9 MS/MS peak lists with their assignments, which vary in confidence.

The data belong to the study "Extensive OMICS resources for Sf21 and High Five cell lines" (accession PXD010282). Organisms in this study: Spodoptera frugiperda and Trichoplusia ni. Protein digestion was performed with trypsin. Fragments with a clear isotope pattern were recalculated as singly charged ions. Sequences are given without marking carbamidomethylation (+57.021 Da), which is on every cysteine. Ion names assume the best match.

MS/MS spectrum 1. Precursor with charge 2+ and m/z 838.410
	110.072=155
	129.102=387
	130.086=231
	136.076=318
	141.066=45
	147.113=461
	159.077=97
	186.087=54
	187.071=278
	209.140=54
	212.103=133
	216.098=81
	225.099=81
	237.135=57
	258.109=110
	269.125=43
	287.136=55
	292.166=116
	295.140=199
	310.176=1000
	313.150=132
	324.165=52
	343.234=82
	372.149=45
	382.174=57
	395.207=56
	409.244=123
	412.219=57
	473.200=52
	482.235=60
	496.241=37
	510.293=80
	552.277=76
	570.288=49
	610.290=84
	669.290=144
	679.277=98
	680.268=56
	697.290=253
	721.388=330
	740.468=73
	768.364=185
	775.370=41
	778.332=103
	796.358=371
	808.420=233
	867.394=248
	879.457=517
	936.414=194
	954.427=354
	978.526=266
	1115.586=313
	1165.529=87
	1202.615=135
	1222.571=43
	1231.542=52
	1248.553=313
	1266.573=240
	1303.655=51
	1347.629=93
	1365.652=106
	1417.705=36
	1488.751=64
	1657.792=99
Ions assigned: 147.113 -> y1 | 310.176 -> y2 | 409.244 -> y3 | 510.293 -> y4 | 721.388 -> y6 | 808.420 -> y7 | 879.457 -> y8 | 978.526 -> y9 | 1115.586 -> y10 | 1202.615 -> y11 | 1303.655 -> y12 | 1417.705 -> y13 | 1488.751 -> y14 | 187.071 -> b2 | 258.109 -> b3 | 372.149 -> b4 | 473.200 -> b5 | 697.290 -> b7 | 796.358 -> b8 | 867.394 -> b9 | 954.427 -> b10 | 1165.529 -> b12 | 1266.573 -> b13 | 129.102 -> y1-H2O | 130.086 -> y1-NH3 | 292.166 -> y2-H2O | 679.277 -> b7-H2O | 680.268 -> b7-NH3 | 936.414 -> b10-H2O | 1248.553 -> b13-H2O | 1347.629 -> b14-H2O | 159.077 -> a2 | 768.364 -> a8 | 186.087 -> int AN | 209.140 -> int HV-CO | 212.103 -> int PN | 216.098 -> int NT | 225.099 -> int SH | 237.135 -> int HV | 269.125 -> int ANT-H2O | 287.136 -> int ANT | 295.140 -> int PNT-H2O | 313.150 -> int PNT | 324.165 -> int SHV | 395.207 -> int SHVA | 412.219 -> int PNTV | 110.072 -> imm H | 136.076 -> imm Y
ID: GEANTSHVASPNTVYK at M+1, probability 99%
Formula: C71H111N21O26
Intensity explained: 89%
Measured neutral mass: 1674.805 Da (M+1 peak)

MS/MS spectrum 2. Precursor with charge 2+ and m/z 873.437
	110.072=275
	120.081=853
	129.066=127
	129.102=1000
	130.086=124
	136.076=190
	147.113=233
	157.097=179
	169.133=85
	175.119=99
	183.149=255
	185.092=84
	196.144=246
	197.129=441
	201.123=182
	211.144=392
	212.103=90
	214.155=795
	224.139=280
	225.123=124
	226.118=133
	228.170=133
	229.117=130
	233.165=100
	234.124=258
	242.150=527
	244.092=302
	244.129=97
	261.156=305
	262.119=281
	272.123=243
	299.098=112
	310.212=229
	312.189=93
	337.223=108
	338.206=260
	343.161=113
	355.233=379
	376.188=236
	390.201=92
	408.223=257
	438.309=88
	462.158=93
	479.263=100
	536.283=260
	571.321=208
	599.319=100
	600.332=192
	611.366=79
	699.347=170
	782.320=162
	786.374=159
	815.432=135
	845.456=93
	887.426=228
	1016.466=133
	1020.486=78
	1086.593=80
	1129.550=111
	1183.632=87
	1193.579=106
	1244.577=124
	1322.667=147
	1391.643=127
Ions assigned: 147.113 -> y1 | 261.156 -> y2 | 408.223 -> y3 | 479.263 -> y4 | 536.283 -> y5 | 699.347 -> y6 | 786.374 -> y7 | 887.426 -> y8 | 1016.466 -> y9 | 1129.550 -> y10 | 1244.577 -> y11 | 1391.643 -> y12 | 242.150 -> b2 | 355.233 -> b3 | 129.102 -> y1-H2O | 130.086 -> y1-NH3 | 244.129 -> y2-NH3 | 224.139 -> b2-H2O | 225.123 -> b2-NH3 | 337.223 -> b3-H2O | 338.206 -> b3-NH3 | 599.319 -> b5-H2O | 1193.579 -> b10-NH3 | 214.155 -> a2 | 129.066 -> int GA | 201.123 -> int DL-CO | 229.117 -> int DL | 234.124 -> int FN-CO | 262.119 -> int FN | 376.188 -> int LFD | 120.081 -> imm F | 136.076 -> imm Y
ID: QLLFDLETSYGAFNK, probability 99%
Formula: C81H120N18O25
Intensity explained: 62%
Measured neutral mass: 1744.859 Da

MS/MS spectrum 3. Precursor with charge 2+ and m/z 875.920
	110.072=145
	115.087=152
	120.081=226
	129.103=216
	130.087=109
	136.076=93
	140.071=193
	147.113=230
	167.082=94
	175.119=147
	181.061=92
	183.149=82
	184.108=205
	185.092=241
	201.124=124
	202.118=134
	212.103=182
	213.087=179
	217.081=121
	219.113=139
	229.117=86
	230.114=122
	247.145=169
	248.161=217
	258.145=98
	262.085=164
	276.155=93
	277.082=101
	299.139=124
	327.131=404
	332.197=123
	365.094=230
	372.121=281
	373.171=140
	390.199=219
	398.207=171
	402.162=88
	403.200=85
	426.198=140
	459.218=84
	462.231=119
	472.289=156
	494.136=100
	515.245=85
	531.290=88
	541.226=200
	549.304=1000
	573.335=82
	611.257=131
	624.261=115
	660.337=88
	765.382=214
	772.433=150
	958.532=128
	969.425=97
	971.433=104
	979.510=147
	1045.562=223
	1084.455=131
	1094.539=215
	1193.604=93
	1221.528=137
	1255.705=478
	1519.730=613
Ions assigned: 175.119 -> y1 | 472.289 -> y4 | 573.335 -> y5 | 772.433 -> y7 | 958.532 -> y9 | 1045.562 -> y10 | 1255.705 -> y12 | 365.094 -> b3 | 494.136 -> b4
ID: CGM[Oxidation]EPISSVAQTPLSR at M+2, probability 99%
Formula: C71H121N21O26S2
Intensity explained: 15%
Measured neutral mass: 1749.825 Da (M+2 peak)

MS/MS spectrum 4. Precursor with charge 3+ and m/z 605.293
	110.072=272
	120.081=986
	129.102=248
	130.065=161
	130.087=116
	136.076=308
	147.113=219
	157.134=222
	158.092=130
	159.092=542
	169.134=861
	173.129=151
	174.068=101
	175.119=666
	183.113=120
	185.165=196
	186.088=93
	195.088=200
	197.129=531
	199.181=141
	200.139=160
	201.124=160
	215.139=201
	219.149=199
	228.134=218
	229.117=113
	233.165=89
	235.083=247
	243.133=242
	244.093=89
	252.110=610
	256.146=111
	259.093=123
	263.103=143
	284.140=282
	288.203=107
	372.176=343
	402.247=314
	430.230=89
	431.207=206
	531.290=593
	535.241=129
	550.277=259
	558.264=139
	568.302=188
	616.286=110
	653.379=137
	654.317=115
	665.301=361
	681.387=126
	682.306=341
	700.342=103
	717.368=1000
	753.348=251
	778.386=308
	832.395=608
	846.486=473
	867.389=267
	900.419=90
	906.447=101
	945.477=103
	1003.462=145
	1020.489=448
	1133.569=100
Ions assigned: 175.119 -> y1 | 288.203 -> y2 | 402.247 -> y3 | 531.290 -> y4 | 717.368 -> y5 | 832.395 -> y6 | 945.477 -> y7 | 252.110 -> b2 | 535.241 -> b4 | 682.306 -> b5 | 753.348 -> b6 | 867.389 -> b7 | 158.092 -> y1-NH3 | 700.342 -> y5-NH3 | 235.083 -> b2-NH3 | 654.317 -> a5 | 186.088 -> int AN | 200.139 -> int NL-CO | 201.124 -> int LD-CO | 228.134 -> int NL | 229.117 -> int LD | 244.093 -> int EN | 256.146 -> int PW-CO | 284.140 -> int PW | 431.207 -> int PWF | 616.286 -> int PWFAN | 110.072 -> imm H | 120.081 -> imm F | 159.092 -> imm W
ID: NHPWFANLDWENLR at M+2, probability 99%
Formula: C84H114N24O22
Intensity explained: 53%
Measured neutral mass: 1812.857 Da (M+2 peak)

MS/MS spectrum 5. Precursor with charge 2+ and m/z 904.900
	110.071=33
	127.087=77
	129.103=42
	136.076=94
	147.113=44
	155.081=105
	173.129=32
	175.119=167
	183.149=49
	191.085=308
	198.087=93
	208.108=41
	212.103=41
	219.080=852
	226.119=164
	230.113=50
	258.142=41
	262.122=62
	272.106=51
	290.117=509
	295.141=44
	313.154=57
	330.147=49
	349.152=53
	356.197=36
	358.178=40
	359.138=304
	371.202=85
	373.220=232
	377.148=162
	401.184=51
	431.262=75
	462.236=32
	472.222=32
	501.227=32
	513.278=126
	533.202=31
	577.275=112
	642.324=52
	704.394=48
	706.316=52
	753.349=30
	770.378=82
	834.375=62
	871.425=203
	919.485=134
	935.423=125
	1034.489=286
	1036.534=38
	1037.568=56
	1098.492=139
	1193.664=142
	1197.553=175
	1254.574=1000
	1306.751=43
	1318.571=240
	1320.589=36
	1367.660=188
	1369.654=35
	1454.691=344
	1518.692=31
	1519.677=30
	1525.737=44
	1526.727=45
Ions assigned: 147.113 -> y1 | 431.262 -> y5 | 704.394 -> y8 | 919.485 -> y10 | 129.103 -> y1-H2O
ID: DDNSDDNISQSSVGGGIK at M+1, probability 60%
Measured neutral mass: 1807.785 Da (M+1 peak)

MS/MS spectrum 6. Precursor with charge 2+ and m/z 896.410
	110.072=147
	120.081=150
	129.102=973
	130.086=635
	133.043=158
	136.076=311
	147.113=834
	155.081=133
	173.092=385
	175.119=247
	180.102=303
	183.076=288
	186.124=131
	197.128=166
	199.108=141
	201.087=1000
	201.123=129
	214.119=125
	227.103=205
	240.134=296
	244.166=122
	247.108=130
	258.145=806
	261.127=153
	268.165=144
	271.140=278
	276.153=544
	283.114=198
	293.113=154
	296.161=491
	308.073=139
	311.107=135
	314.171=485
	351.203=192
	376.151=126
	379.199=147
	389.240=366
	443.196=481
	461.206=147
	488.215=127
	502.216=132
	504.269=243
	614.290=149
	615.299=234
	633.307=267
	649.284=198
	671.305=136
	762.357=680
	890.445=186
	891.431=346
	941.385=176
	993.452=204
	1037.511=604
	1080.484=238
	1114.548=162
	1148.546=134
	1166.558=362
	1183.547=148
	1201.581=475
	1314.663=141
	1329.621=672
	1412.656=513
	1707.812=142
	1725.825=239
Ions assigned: 147.113 -> y1 | 276.153 -> y2 | 389.240 -> y3 | 504.269 -> y4 | 633.307 -> y5 | 762.357 -> y6 | 890.445 -> y7 | 1037.511 -> y8 | 1166.558 -> y9 | 1329.621 -> y10 | 201.087 -> b2 | 314.171 -> b3 | 461.206 -> b4 | 129.102 -> y1-H2O | 130.086 -> y1-NH3 | 258.145 -> y2-H2O | 615.299 -> y5-H2O | 1148.546 -> y9-H2O | 1412.656 -> y11-CH4SO | 183.076 -> b2-H2O | 296.161 -> b3-H2O | 443.196 -> b4-H2O | 173.092 -> a2 | 261.127 -> int LM[Oxidation] | 293.113 -> int YE | 311.107 -> int M[Oxidation]Y | 502.216 -> int KEED | 120.081 -> imm F | 136.076 -> imm Y
ID: EALM[Oxidation]YEFKEEDIEK at M+2, probability 90%
Formula: C79H120N16O29S
Intensity explained: 65%
Measured neutral mass: 1790.805 Da (M+2 peak)

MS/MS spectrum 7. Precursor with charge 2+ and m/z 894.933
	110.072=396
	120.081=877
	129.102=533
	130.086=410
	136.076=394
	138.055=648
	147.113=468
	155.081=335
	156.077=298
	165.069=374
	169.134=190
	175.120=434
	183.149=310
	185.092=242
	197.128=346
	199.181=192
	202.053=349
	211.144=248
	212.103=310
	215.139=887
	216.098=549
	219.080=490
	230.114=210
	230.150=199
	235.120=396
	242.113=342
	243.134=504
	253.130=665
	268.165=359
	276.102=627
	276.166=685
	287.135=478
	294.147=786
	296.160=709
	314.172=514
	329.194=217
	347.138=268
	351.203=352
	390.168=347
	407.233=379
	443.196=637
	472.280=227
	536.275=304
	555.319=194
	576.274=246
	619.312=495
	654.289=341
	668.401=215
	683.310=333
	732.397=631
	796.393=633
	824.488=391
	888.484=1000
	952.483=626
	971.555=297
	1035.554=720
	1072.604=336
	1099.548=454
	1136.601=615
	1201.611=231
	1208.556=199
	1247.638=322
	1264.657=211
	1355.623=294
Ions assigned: 147.113 -> y1 | 683.310 -> y5 | 796.393 -> y6 | 952.483 -> y8 | 1099.548 -> y9 | 243.134 -> b2 | 314.172 -> b3 | 129.102 -> y1-H2O | 130.086 -> y1-NH3 | 296.160 -> b3-H2O | 443.196 -> b4-H2O | 215.139 -> a2 | 347.138 -> int AM[Oxidation]Q | 120.081 -> imm F
ID: ELAM[Oxidation]QTFGVLM[Dioxidation]ELMK, probability 55%; ELAM[Oxidation]QTFGVLMELM[Dioxidation]K, probability 30%
Measured neutral mass: 1787.851 Da

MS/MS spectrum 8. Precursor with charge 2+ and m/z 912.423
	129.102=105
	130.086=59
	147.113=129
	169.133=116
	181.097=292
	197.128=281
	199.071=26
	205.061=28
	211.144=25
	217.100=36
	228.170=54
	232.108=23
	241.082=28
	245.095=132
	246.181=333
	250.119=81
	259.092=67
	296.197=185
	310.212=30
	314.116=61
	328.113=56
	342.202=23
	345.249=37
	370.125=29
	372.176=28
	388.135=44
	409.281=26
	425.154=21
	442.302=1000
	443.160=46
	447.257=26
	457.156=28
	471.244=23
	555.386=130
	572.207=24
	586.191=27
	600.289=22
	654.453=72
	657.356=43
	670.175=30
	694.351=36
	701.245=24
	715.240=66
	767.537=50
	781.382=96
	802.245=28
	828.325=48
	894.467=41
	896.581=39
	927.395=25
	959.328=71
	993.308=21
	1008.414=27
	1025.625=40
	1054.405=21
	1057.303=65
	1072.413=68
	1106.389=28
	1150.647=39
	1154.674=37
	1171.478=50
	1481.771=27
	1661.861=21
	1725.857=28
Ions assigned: 147.113 -> y1 | 246.181 -> y2 | 345.249 -> y3 | 442.302 -> y4 | 555.386 -> y5 | 654.453 -> y6 | 767.537 -> y7 | 896.581 -> y8 | 1025.625 -> y9 | 1154.674 -> y10 | 245.095 -> b2 | 670.175 -> b5 | 1057.303 -> b8 | 129.102 -> y1-H2O | 130.086 -> y1-NH3 | 228.170 -> y2-H2O | 1481.771 -> y13-H3PO4 | 181.097 -> b2-CH4SO | 314.116 -> b3-H3PO4 | 443.160 -> b4-H3PO4 | 572.207 -> b5-H3PO4 | 701.245 -> b6-H3PO4 | 959.328 -> b8-H3PO4 | 993.308 -> b8-CH4SO | 1072.413 -> b9-H3PO4 | 1106.389 -> b9-CH4SO | 1171.478 -> b10-H3PO4 | 217.100 -> a2 | 169.133 -> int PV-CO | 197.128 -> int PV | 211.144 -> int IP | 241.082 -> int EE-H2O | 259.092 -> int EE | 296.197 -> int PVV | 310.212 -> int VIP | 342.202 -> int EIV | 370.125 -> int EEE-H2O | 372.176 -> int EEI | 388.135 -> int EEE | 409.281 -> int VIPV | 471.244 -> int EEIV
ID: M[Oxidation]PS[Phospho]EEEEEIVIPVVK, probability 95%
Formula: C76H127N16O31PS
Intensity explained: 82%
Measured neutral mass: 1822.831 Da

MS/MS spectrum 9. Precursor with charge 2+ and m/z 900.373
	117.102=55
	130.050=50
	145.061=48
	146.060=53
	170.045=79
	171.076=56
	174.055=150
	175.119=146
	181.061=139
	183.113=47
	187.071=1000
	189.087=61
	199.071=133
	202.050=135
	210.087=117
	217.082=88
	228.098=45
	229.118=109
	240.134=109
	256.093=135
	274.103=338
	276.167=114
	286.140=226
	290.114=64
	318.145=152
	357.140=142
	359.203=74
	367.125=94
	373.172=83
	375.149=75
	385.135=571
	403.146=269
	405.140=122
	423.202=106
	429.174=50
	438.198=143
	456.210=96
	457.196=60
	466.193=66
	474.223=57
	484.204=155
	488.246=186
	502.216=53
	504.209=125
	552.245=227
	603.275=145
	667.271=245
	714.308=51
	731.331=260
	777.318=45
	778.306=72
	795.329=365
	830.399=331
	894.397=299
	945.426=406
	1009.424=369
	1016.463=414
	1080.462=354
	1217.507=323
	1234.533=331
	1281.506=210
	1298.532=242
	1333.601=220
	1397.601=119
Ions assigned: 175.119 -> y1 | 276.167 -> y2 | 423.202 -> y3 | 552.245 -> y4 | 667.271 -> y5 | 795.329 -> y6 | 894.397 -> y7 | 1009.424 -> y8 | 1080.462 -> y9 | 1298.532 -> y10 | 1397.601 -> y11 | 217.082 -> b2 | 274.103 -> b3 | 403.146 -> b4 | 502.216 -> b5 | 359.203 -> y3-CH4SO | 488.246 -> y4-CH4SO | 603.275 -> y5-CH4SO | 731.331 -> y6-CH4SO | 777.318 -> y6-H2O | 778.306 -> y6-NH3 | 830.399 -> y7-CH4SO | 945.426 -> y8-CH4SO | 1016.463 -> y9-CH4SO | 1234.533 -> y10-CH4SO | 1281.506 -> y10-NH3 | 1333.601 -> y11-CH4SO | 199.071 -> b2-H2O | 256.093 -> b3-H2O | 385.135 -> b4-H2O | 484.204 -> b5-H2O | 189.087 -> a2 | 375.149 -> a4 | 474.223 -> a5 | 145.061 -> int SG | 187.071 -> int GE | 229.118 -> int EV | 286.140 -> int GEV | 290.114 -> int W[Dioxidation]A | 318.145 -> int VW[Dioxidation] | 373.172 -> int SGEV | 405.140 -> int W[Dioxidation]AD | 504.209 -> int GEVW[Dioxidation]
ID: ESGEVW[Dioxidation]ADVQDEM[Oxidation]TR, probability 90%
Formula: C72H110N20O32S
Intensity explained: 82%
Measured neutral mass: 1798.731 Da